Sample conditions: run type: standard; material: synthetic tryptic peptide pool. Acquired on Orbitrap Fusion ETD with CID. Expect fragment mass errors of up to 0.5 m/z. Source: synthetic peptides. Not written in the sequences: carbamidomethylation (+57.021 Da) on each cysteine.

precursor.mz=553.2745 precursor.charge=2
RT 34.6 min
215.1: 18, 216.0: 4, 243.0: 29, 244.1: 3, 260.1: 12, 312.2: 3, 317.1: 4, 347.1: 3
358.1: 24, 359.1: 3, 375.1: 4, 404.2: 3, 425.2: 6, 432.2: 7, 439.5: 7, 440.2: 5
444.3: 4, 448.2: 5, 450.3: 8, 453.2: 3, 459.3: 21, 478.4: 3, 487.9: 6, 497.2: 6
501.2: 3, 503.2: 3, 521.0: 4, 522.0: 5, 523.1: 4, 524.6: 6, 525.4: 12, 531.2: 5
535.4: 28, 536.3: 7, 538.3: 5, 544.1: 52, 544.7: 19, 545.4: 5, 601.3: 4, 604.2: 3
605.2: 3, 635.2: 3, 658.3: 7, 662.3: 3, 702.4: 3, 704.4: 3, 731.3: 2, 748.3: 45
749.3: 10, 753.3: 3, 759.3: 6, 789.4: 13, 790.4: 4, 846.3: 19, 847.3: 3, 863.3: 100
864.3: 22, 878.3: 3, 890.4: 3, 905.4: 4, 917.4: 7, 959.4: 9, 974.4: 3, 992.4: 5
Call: LEDPEFDIK, 99%
Mods: none
Formula: C50H76N10O18
Calculated monoisotopic mass: 1104.5339 Da
Explained intensity: 56%
Measured neutral mass: 1104.534 Da
Cleavage: one end was not made by the enzyme
Peak identities: 215.1: a2, 243.0: b2, 260.1: y2, 358.1: b3, 359.1: b3 13C, 375.1: y3, 544.1: parent-H2O++, 748.3: y6, 749.3: y6 13C, 846.3: b7, 847.3: b7 13C, 863.3: y7, 864.3: y7 13C, 959.4: b8, 974.4: y8-H2O, 992.4: y8